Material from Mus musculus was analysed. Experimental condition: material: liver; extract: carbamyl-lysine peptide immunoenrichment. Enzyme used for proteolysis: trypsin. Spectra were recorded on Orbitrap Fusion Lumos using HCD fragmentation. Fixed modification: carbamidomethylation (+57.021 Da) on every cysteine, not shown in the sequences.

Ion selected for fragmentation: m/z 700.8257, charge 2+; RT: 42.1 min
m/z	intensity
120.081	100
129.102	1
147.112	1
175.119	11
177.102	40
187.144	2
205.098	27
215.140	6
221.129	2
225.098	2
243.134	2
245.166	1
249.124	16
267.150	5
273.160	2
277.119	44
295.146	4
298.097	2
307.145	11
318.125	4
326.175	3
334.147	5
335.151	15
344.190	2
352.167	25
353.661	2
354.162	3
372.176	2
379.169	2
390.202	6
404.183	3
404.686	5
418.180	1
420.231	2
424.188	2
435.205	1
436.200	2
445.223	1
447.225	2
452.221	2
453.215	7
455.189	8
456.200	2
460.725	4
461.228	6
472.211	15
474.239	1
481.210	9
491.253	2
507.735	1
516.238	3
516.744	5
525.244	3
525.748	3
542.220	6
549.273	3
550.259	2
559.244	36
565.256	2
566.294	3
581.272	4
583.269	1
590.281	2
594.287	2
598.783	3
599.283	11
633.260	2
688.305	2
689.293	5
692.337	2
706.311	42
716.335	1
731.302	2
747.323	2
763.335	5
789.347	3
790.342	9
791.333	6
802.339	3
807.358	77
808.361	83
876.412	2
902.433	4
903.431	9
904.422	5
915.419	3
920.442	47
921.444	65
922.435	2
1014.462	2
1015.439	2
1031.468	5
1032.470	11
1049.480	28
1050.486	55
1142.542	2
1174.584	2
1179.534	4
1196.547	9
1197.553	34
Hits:
- GFFELTFSHCR	near certain, 99%
Modified residues: only the fixed ones; Formula: C64H89N17O17S; Monoisotopic mass: 1399.6343 Da; Precursor error: +1.8 ppm; Share of listed intensity explained: 62%; Backbone bonds with an ion: 9 of 10; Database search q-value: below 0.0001; Protein: UDP-glucuronosyltransferase 1A9 (Ugt1a9, Q62452); Protein positions: 113-123; Protein's organism: Mus musculus; Order taken from the database: G1-F2
Peak assignments:
  120.08 imm F
  175.12 y(1)
  177.10 a(2)
  187.14 internal LT-CO
  205.10 b(2)
  215.14 internal LT
  221.13 internal TF-CO
  225.10 internal SH
  243.13 internal EL
  249.12 internal TF
  267.15 internal FF-CO
  277.12 internal FE
  295.15 internal FF
  298.10 internal HC
  318.13 y(2)-NH3
  335.15 y(2)
  352.17 b(3)
  353.66 y(5)²⁺
  390.20 internal FEL
  404.18 y(6)²⁺
  424.19 internal FFE
  453.22 a(4)
  455.19 y(3)-NH3
  460.73 y(7)²⁺
  472.21 y(3)
  481.21 b(4)
  491.25 internal FELT
  516.24 y(8)-H2O²⁺
  525.24 y(8)²⁺
  525.75 y(8)²⁺ 13C
  542.22 y(4)-NH3
  559.24 y(4)
  594.29 b(5)
  598.78 y(9)²⁺
  688.31 y(5)-H2O
  706.31 y(5)
  789.35 y(6)-H2O
  807.36 y(6)
  902.43 y(7)-H2O
  920.44 y(7)
  1031.47 y(8)-H2O
  1032.47 y(8)-NH3
  1049.48 y(8)
  1179.53 y(9)-NH3
  1196.55 y(9)